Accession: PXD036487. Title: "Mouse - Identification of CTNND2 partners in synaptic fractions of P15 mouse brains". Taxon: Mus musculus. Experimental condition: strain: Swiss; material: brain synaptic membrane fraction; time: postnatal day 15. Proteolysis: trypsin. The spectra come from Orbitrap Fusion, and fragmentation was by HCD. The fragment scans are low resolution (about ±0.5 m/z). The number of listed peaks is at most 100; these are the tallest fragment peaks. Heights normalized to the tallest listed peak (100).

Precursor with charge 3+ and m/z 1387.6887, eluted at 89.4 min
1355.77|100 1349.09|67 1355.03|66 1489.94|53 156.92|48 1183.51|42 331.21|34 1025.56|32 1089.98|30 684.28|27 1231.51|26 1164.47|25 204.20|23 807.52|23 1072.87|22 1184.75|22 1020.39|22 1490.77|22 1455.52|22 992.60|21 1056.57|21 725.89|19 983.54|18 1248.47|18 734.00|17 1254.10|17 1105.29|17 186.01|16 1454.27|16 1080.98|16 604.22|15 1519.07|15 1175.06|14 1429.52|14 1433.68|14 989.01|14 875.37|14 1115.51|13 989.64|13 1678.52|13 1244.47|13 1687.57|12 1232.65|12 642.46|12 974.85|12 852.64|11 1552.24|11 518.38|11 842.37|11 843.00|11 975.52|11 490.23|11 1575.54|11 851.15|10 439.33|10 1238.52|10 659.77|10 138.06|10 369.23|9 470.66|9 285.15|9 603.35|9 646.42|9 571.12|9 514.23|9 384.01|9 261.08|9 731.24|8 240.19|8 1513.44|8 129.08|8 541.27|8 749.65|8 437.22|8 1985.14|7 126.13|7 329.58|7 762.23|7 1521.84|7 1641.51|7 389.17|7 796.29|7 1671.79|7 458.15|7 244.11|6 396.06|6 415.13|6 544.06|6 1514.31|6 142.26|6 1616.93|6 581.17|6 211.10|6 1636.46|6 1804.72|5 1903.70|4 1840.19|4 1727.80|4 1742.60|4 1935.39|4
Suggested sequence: RQAFTPSSTMMEVFLQEKPPAVATSTAAPPPPSS[Phospho]PLPSK
Match probability: 0.80
Alternatives: RQAFTPSSTMMEVFLQEKPPAVATSTAAPPPPS[Phospho]SPLPSK, 0.10
Measured neutral mass: 4160.044 Da
Ion assignments under the best match: {"285.15": "b2", "331.21": "y3", "541.27": "y5", "604.22": "b5", "684.28": "b12(2+) or b6-17", "734.00": "b13(2+)", "807.52": "b14(2+)", "875.37": "b8 or y8-17", "975.52": "y28(3+)", "989.64": "y9", "992.60": "b17(2+)", "1025.56": "y21(2+)", "1056.57": "b18(2+)", "1089.98": "y22(2+)", "1105.29": "b19(2+) or y23-98(2+)", "1183.51": "y11", "1238.52": "b11 or b22(2+)", "1349.09": "y27-98(2+)", "1355.03": "precursor-98(3+)", "1454.27": "b27(2+)", "1489.94": "b28(2+)", "1678.52": "y32-18(2+)", "1687.57": "y32(2+)", "1727.80": "b33(2+)", "1903.70": "y36(2+)"}